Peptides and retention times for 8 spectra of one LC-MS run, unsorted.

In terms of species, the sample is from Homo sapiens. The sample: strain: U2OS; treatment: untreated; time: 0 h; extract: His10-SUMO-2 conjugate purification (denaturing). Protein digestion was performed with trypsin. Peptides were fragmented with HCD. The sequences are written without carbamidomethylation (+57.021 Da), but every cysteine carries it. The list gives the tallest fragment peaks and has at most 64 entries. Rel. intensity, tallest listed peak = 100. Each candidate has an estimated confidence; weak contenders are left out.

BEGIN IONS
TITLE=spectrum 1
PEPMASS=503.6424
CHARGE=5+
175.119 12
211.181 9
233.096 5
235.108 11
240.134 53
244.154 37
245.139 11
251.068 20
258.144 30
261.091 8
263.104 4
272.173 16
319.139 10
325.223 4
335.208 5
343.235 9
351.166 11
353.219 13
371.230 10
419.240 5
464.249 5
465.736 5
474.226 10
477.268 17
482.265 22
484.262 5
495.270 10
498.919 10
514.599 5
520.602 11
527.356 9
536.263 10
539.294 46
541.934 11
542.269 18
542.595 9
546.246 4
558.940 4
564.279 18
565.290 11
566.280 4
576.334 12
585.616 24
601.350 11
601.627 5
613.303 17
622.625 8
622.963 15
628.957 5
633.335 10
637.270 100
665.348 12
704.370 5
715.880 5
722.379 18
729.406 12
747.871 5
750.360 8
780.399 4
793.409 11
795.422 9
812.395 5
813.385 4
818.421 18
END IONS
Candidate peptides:
1. EKLEMEMEAARHEHQVM(ox)LMR	85%
2. EKLEMEMEAARHEHQVMLM(ox)R	15%
The site of the modification is ambiguous.
Fragment assignments for the leading candidate:
  175.12 y1+
  240.13 b2-H2O+
  258.14 b2+
  343.24 a3+
  353.22 b3-H2O+
  371.23 b3+
  419.24 y3+
  465.74 y7++
  482.27 b4-H2O+
  498.92 y12+++
  541.93 y13+++
  542.27 y13+++ isotope
  546.25 b9++
  566.28 y4+
  585.62 y14+++
  601.35 y5-CH4SO+
  613.30 b5-H2O+
  665.35 y5+
  715.88 y12-CH4SO++
  729.41 y6-CH4SO+
  747.87 y12++
  780.40 y13-CH4SO++
  793.41 y6+
  812.40 y13++
Elution time: 46.4 minutes

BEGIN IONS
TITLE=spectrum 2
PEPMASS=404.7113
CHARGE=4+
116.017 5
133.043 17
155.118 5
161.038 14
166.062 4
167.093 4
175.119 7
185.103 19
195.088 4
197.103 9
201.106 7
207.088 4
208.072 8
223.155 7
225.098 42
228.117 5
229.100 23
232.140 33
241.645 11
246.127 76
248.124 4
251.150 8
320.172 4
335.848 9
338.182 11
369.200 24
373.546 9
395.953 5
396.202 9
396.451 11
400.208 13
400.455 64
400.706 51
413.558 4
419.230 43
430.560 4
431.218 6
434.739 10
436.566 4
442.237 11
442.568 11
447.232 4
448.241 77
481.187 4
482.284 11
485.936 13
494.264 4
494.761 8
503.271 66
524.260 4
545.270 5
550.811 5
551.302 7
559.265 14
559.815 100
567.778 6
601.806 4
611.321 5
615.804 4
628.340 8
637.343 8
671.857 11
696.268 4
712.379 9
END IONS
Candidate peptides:
1. CISHLHRTELHGR	99%
Fragment assignments:
  133.04 a1+
  167.09 int HG-CO
  175.12 y1+
  185.10 y3++
  195.09 int HG
  197.10 int SH-CO
  207.09 int SH-H2O
  223.16 int HL-CO
  225.10 int SH
  232.14 y2+
  241.65 y4++
  246.13 a2+
  251.15 int HL
  320.17 int ISH-H2O
  335.85 y8+++
  338.18 int ISH
  369.20 y3+
  373.55 y9+++
  400.21 precursor-H2O++++
  400.46 precursor-NH3++++
  400.71 precursor-NH3++++ isotope
  419.23 y10+++
  434.74 y7++
  448.24 y11+++
  482.28 y4+
  485.94 y12+++
  494.26 y8-H2O++
  494.76 y8-NH3++
  503.27 y8++
  524.26 int HRTE
  550.81 y9-H2O++
  551.30 y9-NH3++
  559.27 b9-NH3++
  559.82 y9++
  567.78 b9++
  611.32 y5+
  615.80 b10-NH3++
  628.34 y10++
  671.86 y11++
  712.38 y6+
Elution time: 15.4 minutes

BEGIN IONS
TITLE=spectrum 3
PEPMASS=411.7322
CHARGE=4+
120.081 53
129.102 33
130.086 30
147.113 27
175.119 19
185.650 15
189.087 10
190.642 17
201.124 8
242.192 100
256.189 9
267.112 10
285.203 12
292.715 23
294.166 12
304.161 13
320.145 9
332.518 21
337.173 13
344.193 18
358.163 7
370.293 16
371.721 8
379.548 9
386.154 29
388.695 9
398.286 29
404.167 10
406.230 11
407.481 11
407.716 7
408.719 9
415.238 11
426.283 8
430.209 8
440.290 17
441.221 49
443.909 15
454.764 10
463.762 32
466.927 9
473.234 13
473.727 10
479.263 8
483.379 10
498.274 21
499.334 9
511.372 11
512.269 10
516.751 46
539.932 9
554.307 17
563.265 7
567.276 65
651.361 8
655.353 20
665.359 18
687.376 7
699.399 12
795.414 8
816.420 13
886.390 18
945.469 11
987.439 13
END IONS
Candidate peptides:
1. RKLITSEEERSPAK	99%
Fragment assignments:
  129.10 y1-H2O+
  130.09 y1-NH3+
  147.11 y1+
  190.64 b3-H2O++
  201.12 y2-NH3+
  256.19 b4++
  285.20 b2+
  344.19 y6++
  370.29 a3+
  398.29 b3+
  408.72 y7++
  443.91 b11+++
  473.23 y8++
  483.38 a4+
  511.37 b4+
  516.75 y9++
  567.28 y10++
  665.36 b11++
  687.38 y6+
  816.42 y7+
  945.47 y8+
Elution time: 17.6 minutes

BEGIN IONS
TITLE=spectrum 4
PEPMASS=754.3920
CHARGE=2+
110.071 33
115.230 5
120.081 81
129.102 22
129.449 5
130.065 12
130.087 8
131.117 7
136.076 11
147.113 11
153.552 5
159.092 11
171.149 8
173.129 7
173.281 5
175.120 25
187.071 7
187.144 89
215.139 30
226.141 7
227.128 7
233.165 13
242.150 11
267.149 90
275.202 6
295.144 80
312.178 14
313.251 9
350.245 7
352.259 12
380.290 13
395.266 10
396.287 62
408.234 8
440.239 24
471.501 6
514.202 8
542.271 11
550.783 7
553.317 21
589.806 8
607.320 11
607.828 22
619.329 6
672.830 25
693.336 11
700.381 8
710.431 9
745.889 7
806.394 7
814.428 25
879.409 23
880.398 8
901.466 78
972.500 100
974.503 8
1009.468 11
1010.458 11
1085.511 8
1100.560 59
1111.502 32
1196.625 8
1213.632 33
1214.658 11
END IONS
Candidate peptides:
1. FFLQASNFIQHR	99%
Fragment assignments:
  110.07 Imm-H
  120.08 Imm-F
  175.12 y1+
  242.15 int LQ
  267.15 a2+
  295.14 b2+
  312.18 y2+
  408.23 b3+
  440.24 y3+
  542.27 y9-NH3++
  550.78 y9++
  553.32 y4+
  607.32 b5+
  700.38 y5+
  745.89 precursor-NH3++
  814.43 y6+
  901.47 y7+
  972.50 y8+
  1100.56 y9+
  1196.63 b10+
  1213.63 y10+
Elution time: 62.0 minutes

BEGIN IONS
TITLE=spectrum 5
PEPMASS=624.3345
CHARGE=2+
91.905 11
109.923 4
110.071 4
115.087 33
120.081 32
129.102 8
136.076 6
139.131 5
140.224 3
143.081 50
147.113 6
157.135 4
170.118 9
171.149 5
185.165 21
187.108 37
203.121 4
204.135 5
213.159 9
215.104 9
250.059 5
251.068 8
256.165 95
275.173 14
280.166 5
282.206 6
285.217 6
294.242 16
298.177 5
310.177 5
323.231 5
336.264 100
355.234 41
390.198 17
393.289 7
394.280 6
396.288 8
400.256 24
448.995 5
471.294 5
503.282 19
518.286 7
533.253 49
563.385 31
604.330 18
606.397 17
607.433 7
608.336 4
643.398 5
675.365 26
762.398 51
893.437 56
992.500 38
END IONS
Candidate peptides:
1. (carb)-VIVMSATLDAGK	90%
Fragment assignments:
  115.09 a1+
  129.10 y1-H2O+
  143.08 b1+
  147.11 y1+
  185.17 int IV-CO
  187.11 y2-NH3+
  204.14 y2+
  213.16 int IV
  256.17 b2+
  275.17 y3+
  355.23 b3+
  390.20 y4+
  503.28 y5+
  604.33 y6+
  675.37 y7+
  762.40 y8+
  893.44 y9+
  992.50 y10+
Elution time: 74.9 minutes

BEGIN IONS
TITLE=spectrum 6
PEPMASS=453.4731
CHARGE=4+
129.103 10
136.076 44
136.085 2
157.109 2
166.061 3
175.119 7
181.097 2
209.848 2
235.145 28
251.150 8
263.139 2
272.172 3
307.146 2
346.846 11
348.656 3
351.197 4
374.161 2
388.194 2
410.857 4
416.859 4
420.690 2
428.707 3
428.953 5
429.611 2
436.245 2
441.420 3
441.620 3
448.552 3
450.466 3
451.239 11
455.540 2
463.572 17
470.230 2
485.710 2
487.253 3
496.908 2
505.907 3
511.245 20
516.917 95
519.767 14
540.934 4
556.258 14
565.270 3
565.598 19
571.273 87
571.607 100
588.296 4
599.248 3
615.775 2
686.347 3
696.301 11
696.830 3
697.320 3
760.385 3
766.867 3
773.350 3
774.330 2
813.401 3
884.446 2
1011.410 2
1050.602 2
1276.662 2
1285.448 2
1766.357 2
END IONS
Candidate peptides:
1. VYCGRHHAECLRPR	99%
Fragment assignments:
  136.08 Imm-Y
  157.11 y1-H2O+
  175.12 y1+
  235.15 a2+
  263.14 b2+
  272.17 y2+
  346.85 y8+++
  351.20 y5++
  374.16 int CGR
  428.71 y13++++
  451.24 y7++
  463.57 y11+++
  516.92 y12+++
  519.77 y8++
  571.27 y13+++
  571.61 y13+++ isotope
  588.30 y9++
  686.35 y11-NH3++
  773.35 b6+
  813.40 y6-NH3+
  884.45 y7-NH3+
Elution time: 15.3 minutes

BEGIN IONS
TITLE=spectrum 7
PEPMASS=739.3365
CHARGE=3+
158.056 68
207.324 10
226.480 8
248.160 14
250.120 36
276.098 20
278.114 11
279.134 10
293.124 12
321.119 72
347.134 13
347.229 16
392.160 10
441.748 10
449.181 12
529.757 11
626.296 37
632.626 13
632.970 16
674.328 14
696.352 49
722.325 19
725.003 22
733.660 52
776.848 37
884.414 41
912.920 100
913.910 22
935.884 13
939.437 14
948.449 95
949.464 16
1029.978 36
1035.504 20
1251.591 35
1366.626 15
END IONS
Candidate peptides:
1. (carb)-NYAGSKWDSESNSERDVTK	99%
Fragment assignments:
  158.06 b1+
  248.16 y2+
  293.12 a2+
  321.12 b2+
  347.23 y3+
  392.16 b3+
  449.18 b4+
  626.30 y11++
  733.66 precursor-NH3+++
  776.85 y13++
  884.41 y15++
  912.92 y16++
  939.44 y17-H2O++
  948.45 y17++
  1029.98 y18++
  1035.50 y9+
  1251.59 y11+
  1366.63 y12+
Elution time: 36.6 minutes

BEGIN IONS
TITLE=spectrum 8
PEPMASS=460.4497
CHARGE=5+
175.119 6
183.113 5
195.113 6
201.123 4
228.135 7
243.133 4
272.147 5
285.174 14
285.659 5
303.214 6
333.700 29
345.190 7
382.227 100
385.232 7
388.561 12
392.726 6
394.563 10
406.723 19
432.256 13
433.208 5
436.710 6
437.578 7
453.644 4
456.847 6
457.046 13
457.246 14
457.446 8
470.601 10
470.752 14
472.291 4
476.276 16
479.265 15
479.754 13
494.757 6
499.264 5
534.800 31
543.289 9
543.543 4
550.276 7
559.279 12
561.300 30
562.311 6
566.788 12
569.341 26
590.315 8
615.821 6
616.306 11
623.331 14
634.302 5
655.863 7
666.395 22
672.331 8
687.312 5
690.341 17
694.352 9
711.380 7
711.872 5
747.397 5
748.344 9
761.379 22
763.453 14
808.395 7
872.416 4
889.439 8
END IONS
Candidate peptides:
1. RRQEIEQKLEVQAEEERK	99%
Fragment assignments:
  272.15 y4-H2O++
  285.66 b4++
  303.21 y2+
  394.56 b9+++
  406.72 b6++
  432.26 y3+
  436.71 y7-NH3++
  437.58 b10+++
  456.85 precursor-H2O^5
  457.05 precursor-NH3^5
  457.25 precursor-NH3^5 isotope
  457.45 precursor-NH3^5 2nd isotope
  470.60 b11+++
  470.75 b7++
  494.76 y8++
  534.80 b8++
  543.29 y4-H2O+
  550.28 y9-H2O++
  559.28 y9++
  561.30 y4+
  615.82 y10++
  655.86 b10++
  672.33 y5-H2O+
  690.34 y5+
  761.38 y6+
  872.42 y7-NH3+
  889.44 y7+
Elution time: 31.6 minutes